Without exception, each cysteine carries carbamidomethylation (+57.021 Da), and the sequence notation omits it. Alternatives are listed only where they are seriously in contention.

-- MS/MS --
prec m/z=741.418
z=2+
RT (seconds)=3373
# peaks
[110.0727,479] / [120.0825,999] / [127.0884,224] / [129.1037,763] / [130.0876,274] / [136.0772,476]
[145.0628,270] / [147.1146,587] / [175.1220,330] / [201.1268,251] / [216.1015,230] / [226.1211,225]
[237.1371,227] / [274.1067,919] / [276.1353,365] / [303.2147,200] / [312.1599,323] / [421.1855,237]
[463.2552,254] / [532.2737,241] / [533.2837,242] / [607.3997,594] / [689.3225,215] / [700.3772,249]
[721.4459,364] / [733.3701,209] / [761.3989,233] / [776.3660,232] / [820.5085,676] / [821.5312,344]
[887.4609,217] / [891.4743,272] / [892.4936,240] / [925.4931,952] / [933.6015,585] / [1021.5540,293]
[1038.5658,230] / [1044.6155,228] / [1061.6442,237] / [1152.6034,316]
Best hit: SGEFQIVNPHLLK (confidence 0.99)
Mods: none
Chemical formula: C68H108N18O19
Theoretical neutral mass: 1480.8038 Da
Intensity explained: 48%
Source protein: Ribonucleoside-diphosphate reductase large subunit (RRM1, P23921)
Location: 631-643
Protein's organism: Homo sapiens
Precursor neutral mass: 1480.821 Da
Residues whose order the peaks leave open: S1-G2, F4-Q5, P9-L12
Interpreted peaks: 120.0825 Imm-F; 274.1067 b3+; 129.1037 y1-H2O+; 820.5085 y7+; 607.3997 y5+; 147.1146 y1+; 933.6015 y8+; 110.0727 Imm-H; 276.1353 internal FQ; 721.4459 y6+; 130.0876 y1-NH3+; 145.0628 b2+; 761.3989 b7+

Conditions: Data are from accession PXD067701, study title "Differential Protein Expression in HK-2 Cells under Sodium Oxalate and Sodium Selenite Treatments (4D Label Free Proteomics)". Sample origin: Homo sapiens. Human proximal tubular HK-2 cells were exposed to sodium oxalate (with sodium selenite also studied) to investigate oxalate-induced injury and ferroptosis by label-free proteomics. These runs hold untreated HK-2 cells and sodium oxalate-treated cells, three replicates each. Proteins were proteolysed with trypsin. The fragmentation method was HCD, and the measurements were made on Q Exactive.